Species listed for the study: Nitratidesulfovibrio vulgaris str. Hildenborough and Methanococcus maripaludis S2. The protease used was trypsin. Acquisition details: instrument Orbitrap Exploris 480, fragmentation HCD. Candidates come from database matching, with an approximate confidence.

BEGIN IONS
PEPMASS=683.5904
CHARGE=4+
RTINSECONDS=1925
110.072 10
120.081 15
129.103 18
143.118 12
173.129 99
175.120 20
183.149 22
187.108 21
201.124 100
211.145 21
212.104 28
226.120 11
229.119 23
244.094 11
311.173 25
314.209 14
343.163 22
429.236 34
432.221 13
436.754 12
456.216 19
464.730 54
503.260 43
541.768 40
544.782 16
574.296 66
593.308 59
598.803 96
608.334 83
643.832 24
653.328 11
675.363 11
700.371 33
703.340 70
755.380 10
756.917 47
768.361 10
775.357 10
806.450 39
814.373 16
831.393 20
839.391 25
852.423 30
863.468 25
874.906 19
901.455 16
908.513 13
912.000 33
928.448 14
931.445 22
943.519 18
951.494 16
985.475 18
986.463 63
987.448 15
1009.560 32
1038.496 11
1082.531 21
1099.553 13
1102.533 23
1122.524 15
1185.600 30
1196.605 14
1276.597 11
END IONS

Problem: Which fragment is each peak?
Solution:
| m/z | ion |
|---|---|
| 175.120 | y1 +R |
| 432.221 | y3 +QE |
| 503.260 | y4 +A |
| 574.296 | y5 +A |
| 703.340 | y6 +E |
| 831.393 | y7 +Q |
| 928.448 | y8 +P |
| 464.730 | y8^2 |
| 985.475 | y9 +G |
| 1082.531 | y10 +P |
| 541.768 | y10^2 |
| 775.357 | y14^2 |
| 839.391 | y15^2 +Q |
| 874.906 | y16^2 +A |
| 931.445 | y17^2 +I |
| 1038.496 | y19^2 +DV |
| 1102.533 | y21^2 +GA |
| 201.124 | b2 +SL |
| 314.209 | b3 +L |
| 429.236 | b4 +D |
| 814.373 | y7-NH3 |
| 456.216 | y8-NH3^2 |
| 173.129 | a2 |
| 226.120 | PQ internal |
| 229.119 | LD internal |
| 244.094 | QD internal |
| 343.163 | DVGA internal |
| 110.072 | H immonium |

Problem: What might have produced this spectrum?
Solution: SLLDVGADVIAQHQDSPGPQEAAQER 0.99

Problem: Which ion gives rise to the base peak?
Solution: m/z: 201.124 | Ion: b2 | Description: the first 2 residues (SL), charge 1+

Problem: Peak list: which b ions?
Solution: b2, b3 and b4.

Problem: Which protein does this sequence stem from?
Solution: Membrane protein, Bmp family (DVU_1067, Q72D62, Nitratidesulfovibrio vulgaris), residues 229 to 254.